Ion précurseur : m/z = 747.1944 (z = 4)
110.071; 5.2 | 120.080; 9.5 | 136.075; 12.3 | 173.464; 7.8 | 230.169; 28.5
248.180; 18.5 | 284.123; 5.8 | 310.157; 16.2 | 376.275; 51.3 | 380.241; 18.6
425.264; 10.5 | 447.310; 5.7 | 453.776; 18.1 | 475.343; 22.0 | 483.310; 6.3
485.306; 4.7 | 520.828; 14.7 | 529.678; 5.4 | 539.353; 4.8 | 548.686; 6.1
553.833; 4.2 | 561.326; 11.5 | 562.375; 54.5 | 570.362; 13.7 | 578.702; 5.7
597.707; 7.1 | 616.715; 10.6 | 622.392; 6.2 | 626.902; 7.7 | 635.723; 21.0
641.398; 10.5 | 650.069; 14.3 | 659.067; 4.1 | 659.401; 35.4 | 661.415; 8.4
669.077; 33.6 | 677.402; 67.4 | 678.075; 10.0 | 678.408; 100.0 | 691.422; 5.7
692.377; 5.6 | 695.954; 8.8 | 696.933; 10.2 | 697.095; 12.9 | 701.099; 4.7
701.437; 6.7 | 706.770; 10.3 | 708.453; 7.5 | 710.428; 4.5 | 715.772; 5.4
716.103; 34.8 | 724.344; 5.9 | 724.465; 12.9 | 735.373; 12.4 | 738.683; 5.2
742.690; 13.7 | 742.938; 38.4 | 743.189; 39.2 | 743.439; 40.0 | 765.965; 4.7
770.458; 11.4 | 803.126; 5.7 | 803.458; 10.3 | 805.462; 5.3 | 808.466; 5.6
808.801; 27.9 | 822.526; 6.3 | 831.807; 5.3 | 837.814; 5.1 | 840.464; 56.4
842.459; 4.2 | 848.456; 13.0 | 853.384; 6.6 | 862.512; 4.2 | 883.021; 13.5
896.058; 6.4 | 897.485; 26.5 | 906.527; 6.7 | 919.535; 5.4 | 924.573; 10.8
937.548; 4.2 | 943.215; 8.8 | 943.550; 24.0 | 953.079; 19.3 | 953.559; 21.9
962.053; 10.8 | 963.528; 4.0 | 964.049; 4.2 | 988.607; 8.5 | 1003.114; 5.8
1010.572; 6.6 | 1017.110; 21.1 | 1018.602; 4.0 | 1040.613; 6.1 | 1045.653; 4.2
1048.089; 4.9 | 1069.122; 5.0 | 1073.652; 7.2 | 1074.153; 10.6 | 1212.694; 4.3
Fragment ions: 678.408 b11+++ | 677.402 y4+ | 840.464 y5+ | 562.375 y3+ | 376.275 y1+ | 743.439 precursor-NH3++++ 13C2 | 743.189 precursor-NH3++++ 13C | 742.938 precursor-NH3++++ | 716.103 b12+++ | 230.169 cleaved tag | 808.801 b14+++ | 475.343 y2+ | 1017.110 b11++ | 635.723 b10+++ | 953.079 b10++ | 453.776 b3++ | 742.690 precursor-H2O++++ | 724.465 b6++ | 136.075 Imm-Y | 770.458 b13+++ | 1074.153 b12++ 13C | 120.080 Imm-F | 1073.652 b12++ | 597.707 b9+++ | 896.058 b9++ | 483.310 b6+++ | 822.526 b8++ | 548.686 b8+++ | 1040.613 y14++ | 837.814 b15+++ | 1212.694 b14++
Top candidate: [TMT6plex]-FK[TMT6plex]D[Carbamidomethyl]ALK[TMT6plex]PVFNQLYDSVK[TMT6plex] [0.70]
Neutral mass: 2984.748 Da

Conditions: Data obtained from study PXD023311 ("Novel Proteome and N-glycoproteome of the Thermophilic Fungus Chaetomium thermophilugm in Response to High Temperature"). Species sampled: Thermochaetoides thermophila. Conditions of this sample: strain: CGMCC 3.17990; material: mycelium; medium: CCM medium; time: 3 days growth; temperature: 30, 50 and 55 °C mixed in one TMT set; fraction: 12. The digest was prepared with trypsin. Precursors were fragmented using HCD; instrument: Q Exactive Plus.